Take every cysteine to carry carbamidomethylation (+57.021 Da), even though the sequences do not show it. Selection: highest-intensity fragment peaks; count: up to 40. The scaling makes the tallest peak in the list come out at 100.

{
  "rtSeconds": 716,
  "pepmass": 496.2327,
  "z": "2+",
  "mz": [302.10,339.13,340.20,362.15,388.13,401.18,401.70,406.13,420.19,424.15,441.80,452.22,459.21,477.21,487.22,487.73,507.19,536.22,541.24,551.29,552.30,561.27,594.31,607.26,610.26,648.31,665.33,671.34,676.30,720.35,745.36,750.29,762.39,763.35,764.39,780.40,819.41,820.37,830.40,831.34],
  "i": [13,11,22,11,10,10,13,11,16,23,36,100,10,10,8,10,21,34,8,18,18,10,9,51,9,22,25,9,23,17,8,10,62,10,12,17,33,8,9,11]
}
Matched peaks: 452.22 = y3+ +YNR; 551.29 = y4+ +V; 665.33 = y5+ +N; 762.39 = y6+ +P; 819.41 = y7+ +G; 648.31 = y5-NH3+; 745.36 = y6-NH3+; 401.70 = y7-NH3++; 459.21 = y8-NH3++; 424.15 = b5-NH3+; 487.22 = precursor-H2O++; 487.73 = precursor-NH3++
Possible peptides:
  GDGPNVYNR: very strong
Mods: none
Chemical formula: C41H62N14O15
Error: -1.1 ppm
From protein: Outer membrane protein beta-barrel domain-containing protein (SAMN05444388_104234, A0A1M5MNS3)
Organism: Flavobacterium johnsoniae
Measured neutral mass: 990.451 Da
Order taken from the database: G1-D2, Y7-R9

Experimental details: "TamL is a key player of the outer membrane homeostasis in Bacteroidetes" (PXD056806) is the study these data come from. Organism of origin: Flavobacterium johnsoniae. Recorded for this sample: medium: CYE medium. Proteins were subjected to digestion with trypsin. Acquired on timsTOF Pro.